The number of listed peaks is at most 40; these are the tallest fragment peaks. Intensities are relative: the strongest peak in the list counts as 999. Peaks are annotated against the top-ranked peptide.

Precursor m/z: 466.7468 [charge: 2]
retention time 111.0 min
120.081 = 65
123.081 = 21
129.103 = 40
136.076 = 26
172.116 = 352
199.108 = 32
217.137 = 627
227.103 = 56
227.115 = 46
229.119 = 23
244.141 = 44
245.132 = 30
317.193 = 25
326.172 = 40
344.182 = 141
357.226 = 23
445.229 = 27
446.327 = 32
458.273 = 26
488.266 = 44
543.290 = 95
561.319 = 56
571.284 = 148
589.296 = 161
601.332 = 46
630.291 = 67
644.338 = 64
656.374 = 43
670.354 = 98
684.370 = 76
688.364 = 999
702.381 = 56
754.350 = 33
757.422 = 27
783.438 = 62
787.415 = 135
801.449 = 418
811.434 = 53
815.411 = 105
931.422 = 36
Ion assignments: internal TP 199.108, a2 217.137, internal PE 227.103, y2-H2O 229.119, internal SR 244.141, b2 245.132, y3-H2O 326.172, y3 344.182, internal ISR 357.226, y4 445.229, internal ISRT 458.273, b4 488.266, y5 601.332, y6-H2O 670.354, y6 688.364, y7-H2O 783.438, a7 787.415, y7 801.449, b7 815.411
First choice: MISRTPEV [very high]
Modifications: none
Molecular formula: C39H69N11O13S
Monoisotopic mass: 931.4797 Da
Mass error: -0.7 ppm
Share of listed intensity explained: 66%
Order not fixed by the main ion series: P6-E7

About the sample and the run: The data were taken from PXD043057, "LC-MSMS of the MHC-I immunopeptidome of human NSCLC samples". The sample was sourced from Homo sapiens. Enzyme: none (no digestion step). MS/MS acquired on orbitrap.